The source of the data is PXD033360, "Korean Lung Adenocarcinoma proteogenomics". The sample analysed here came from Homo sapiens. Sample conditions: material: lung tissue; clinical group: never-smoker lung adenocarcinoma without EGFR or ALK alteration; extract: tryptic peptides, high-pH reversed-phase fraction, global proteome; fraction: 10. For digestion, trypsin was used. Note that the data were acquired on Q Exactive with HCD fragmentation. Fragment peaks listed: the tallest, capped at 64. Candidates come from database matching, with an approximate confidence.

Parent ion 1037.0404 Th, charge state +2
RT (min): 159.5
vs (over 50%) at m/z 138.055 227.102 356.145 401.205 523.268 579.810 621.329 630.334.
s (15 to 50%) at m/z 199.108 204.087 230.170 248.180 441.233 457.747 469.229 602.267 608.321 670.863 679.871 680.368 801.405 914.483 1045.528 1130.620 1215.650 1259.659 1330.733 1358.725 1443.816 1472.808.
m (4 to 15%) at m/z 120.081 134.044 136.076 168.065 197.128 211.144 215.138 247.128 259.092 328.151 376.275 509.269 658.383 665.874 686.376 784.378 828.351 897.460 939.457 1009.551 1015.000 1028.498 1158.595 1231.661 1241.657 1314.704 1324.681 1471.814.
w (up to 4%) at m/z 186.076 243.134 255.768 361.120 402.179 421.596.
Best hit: [+229.1629]-RGNEDIMITVIPEEID
P(correct): 99%
Lower-ranked matches: n/a
PTMs: a TMT 6/10/11-plex tag on the N-terminus | Formula: C86[13C]4H150N21[15N]O31S | Calculated monoisotopic mass: 2072.0663 Da | Share of listed intensity explained: 59% | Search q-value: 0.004 | Source protein: Serine protease HTRA1 (HTRA1, Q92743) | Residues: 464-479 | Organism: Homo sapiens | Order not shown by the fragments: R1-E4, P12-E14
Assignments: {"621.329": "b_9-H2O++", "356.145": "internal PEE", "630.334": "b_9++", "579.810": "b_8++", "1443.816": "a_11", "1330.733": "a_10", "801.405": "b_5", "1358.725": "b_10", "469.229": "internal IPEE", "230.170": "intact tag", "670.863": "b_10-H2O++", "602.267": "y_5", "1045.528": "b_7", "1259.659": "b_9", "680.368": "b_10++ isotope", "914.483": "b_6", "1472.808": "b_11 isotope", "679.871": "b_10++", "1471.814": "b_11", "1241.657": "b_9-H2O", "784.378": "b_5-NH3", "1231.661": "a_9", "247.128": "y_2", "134.044": "y_1", "658.383": "a_4", "897.460": "b_6-NH3", "1028.498": "b_7-NH3", "686.376": "b_4"}